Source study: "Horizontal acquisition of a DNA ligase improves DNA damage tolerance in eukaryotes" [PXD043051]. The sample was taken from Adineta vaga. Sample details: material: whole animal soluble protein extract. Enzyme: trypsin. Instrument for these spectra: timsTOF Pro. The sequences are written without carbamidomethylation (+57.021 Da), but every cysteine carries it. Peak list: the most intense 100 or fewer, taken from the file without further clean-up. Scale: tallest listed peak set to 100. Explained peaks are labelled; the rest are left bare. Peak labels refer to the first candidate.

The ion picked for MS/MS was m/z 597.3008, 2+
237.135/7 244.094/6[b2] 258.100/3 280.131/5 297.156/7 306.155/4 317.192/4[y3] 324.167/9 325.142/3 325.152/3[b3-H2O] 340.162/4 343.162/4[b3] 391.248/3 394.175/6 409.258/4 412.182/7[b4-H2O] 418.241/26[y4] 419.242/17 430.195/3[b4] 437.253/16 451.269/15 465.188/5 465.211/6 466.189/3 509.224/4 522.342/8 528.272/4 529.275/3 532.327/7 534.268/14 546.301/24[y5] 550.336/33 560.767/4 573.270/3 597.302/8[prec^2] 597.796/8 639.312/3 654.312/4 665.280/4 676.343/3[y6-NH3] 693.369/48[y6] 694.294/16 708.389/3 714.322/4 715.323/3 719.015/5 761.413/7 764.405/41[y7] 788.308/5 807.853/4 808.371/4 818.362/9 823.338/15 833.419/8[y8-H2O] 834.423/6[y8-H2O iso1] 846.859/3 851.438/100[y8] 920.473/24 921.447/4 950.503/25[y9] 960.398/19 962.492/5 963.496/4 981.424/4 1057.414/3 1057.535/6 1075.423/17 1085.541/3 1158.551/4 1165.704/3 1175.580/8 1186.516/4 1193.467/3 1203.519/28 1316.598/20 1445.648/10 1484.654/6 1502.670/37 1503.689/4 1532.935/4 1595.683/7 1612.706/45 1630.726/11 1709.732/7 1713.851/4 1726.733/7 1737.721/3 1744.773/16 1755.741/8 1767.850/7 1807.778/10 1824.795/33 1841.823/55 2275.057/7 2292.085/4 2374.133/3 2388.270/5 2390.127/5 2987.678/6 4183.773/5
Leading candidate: ENVSAFQTAAR (secure)
Modified residues: none; Molecular formula: C50H80N16O18; Precursor mass error: +2.8 ppm; Share of listed intensity explained: 29%; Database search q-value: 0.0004; Neutral mass: 1192.587 Da; Residues whose order the peaks leave open: E1-N2, A9-R11